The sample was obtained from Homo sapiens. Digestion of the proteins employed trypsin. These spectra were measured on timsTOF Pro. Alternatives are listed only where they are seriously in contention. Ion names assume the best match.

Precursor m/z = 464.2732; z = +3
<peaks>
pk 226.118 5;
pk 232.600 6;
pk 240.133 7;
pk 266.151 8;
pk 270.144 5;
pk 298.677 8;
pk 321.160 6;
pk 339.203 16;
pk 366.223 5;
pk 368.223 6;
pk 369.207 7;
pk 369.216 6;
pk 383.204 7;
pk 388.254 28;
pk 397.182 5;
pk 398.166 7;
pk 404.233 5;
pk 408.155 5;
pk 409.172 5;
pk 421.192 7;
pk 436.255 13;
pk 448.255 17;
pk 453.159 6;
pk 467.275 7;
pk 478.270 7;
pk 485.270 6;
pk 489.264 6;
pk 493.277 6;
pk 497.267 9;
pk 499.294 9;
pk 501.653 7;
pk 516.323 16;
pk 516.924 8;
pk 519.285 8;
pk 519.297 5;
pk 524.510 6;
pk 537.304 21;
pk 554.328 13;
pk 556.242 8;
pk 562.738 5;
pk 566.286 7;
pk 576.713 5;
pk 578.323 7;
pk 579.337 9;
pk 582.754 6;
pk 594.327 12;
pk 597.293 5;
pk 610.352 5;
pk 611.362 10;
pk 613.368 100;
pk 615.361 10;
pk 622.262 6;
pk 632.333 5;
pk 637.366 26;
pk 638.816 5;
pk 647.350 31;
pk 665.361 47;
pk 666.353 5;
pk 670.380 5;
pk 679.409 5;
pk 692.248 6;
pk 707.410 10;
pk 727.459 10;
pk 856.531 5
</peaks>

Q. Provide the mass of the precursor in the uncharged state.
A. Neutral mass: 1389.798 Da; formula: (m/z − 1.00728) × 3.

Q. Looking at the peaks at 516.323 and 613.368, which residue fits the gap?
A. The observed gap, 97.045, agrees with the residue mass of proline (P), 97.053.

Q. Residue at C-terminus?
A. Lysine (K).

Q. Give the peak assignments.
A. 388.254 -> y3 +IQK; 516.323 -> y4 +Q; 613.368 -> y5 +P; 266.151 -> b3 +APP; 436.255 -> b5 +GL; 537.304 -> b6 +T; 665.361 -> b7 +Q; 499.294 -> y4-NH3; 298.677 -> y5-NH3 2+; 554.328 -> y10-H2O 2+; 519.297 -> b6-H2O; 647.350 -> b7-H2O; 637.366 -> a7; 226.118 -> int. PQ; 339.203 -> int. QIP; 369.216 -> int. PGLT; 594.327 -> int. PPGLTQ; 610.352 -> int. PGLTQI

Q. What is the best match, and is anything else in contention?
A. APPGLTQIPQIQK 99%